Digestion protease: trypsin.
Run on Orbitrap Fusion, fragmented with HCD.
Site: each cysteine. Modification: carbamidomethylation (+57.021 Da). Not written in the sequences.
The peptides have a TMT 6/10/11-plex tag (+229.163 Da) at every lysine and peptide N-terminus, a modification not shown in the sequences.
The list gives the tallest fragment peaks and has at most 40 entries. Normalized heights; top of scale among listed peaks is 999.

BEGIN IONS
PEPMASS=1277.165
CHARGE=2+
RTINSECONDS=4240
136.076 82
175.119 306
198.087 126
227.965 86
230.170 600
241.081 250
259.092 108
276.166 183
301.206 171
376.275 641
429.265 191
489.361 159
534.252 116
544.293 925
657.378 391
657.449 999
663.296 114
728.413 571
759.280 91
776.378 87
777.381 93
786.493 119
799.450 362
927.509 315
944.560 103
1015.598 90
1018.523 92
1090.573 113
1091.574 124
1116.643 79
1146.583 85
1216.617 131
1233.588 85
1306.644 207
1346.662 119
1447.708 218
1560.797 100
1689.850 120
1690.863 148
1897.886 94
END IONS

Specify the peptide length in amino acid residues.
Its length is 20 residues.

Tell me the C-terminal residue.
Lysine (K).

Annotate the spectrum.
136.076 Y immonium | 230.170 tag ion | 301.206 b1 | 376.275 y1 | 429.265 b2 | 489.361 y2 | 544.293 b3 | 657.378 b4 | 657.449 y4 | 728.413 b5 | 786.493 y5 | 799.450 b6 | 927.509 b7 | 944.560 y7 | 1015.598 y8 | 1090.573 b8 | 1091.574 b8 M+1 | 1116.643 y9 | 1306.644 b10

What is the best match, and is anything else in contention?
AQDLAAQYTDMTASAEPAIK
Assignment confidence: high
Competing matches: none in contention

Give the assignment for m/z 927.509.
m/z 927.509 is assigned as b7, that is, the first 7 residues (AQDLAAQ), charge 1+.

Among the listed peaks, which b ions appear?
b1, b2, b3, b4, b5, b6, b7, b8 and b10.

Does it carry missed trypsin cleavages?
None present.

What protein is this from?
Laminin subunit alpha (LanA, Q00174), residues 2435 to 2454; it is shared, with other genes numbering 1.